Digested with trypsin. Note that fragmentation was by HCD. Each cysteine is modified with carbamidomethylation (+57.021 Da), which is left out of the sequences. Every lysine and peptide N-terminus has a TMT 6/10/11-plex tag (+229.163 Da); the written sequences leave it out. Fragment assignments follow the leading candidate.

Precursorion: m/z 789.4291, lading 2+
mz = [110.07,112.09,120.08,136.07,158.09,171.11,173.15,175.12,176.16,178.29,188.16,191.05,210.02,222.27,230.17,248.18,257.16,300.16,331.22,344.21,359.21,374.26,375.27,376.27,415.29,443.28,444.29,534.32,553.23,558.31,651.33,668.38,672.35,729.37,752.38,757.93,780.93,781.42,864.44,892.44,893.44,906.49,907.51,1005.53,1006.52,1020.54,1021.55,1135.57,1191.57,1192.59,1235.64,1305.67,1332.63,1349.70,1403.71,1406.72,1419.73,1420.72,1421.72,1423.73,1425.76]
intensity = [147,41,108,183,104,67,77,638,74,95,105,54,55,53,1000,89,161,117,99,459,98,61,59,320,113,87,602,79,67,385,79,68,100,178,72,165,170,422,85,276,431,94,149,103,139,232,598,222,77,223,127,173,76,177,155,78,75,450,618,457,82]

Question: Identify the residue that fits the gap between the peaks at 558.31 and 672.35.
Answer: The gap equals 114.04 and corresponds to asparagine (N), which has a residue mass of 114.04.

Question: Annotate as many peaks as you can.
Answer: tag ion (230.17) | y1 (175.12) | y4 (444.29) | b1 (344.21) | b3 (558.31) | b6 (892.44) | y9 (1020.54) | y10 (1135.57) | immonium Y (136.07) | b5 (729.37) | y2-NH3 (257.16) | int. LEG (300.16) | a2 (415.29) | y1-NH3 (158.09) | b7 (1005.53) | b4 (672.35) | y8 (906.49) | b2 (443.28) | a6 (864.44) | b9 (1191.57) | immonium R-NH3 (112.09)

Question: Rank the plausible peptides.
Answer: NVDNGYLEGLVR, probability 0.99

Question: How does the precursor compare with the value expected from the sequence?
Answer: Using the theoretical m/z of 789.4279, one obtains an error of +1.5 ppm.